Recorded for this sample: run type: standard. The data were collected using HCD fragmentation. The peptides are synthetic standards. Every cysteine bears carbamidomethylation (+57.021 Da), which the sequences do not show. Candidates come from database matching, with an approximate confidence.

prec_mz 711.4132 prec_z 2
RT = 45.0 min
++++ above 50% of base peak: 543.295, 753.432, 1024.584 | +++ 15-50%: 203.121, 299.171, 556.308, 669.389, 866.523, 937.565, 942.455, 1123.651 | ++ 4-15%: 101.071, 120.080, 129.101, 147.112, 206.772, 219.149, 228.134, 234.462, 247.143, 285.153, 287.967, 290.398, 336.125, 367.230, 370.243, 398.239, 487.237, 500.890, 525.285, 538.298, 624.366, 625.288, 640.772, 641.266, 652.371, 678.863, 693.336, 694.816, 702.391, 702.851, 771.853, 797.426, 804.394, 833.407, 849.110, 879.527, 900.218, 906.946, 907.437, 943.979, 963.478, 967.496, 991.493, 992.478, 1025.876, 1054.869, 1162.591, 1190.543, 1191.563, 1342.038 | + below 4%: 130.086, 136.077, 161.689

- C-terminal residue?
  It is lysine (K).

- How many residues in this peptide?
  Peptide length = 14 residues.

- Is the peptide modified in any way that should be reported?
  No modifications to list.

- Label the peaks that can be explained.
  101.07 imm Q, 129.10 y1-H2O, 130.09 y1-NH3, 147.11 y1, 228.13 int QV, 285.15 int GQV, 299.17 b3, 370.24 a4, 398.24 b4, 538.30 b6-H2O, 543.30 y5, 556.31 b6, 652.37 b7-NH3, 669.39 b7, 753.43 y7, 866.52 y8, 879.53 b9, 1024.58 y10, 1123.65 y11

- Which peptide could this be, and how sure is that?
  LGQVSALPLPPAMK
ID confidence: 99%
Other contenders: nothing close

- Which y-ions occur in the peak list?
  y1, y5, y7, y8, y10 and y11.

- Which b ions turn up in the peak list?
  b3, b4, b6, b7 and b9.

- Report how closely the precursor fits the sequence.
  The calculated m/z comes out at 711.4129, for an error of +0.4 ppm.

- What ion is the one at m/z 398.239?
  Identity of m/z 398.239: b4 - the first 4 residues (LGQV), charge 1+.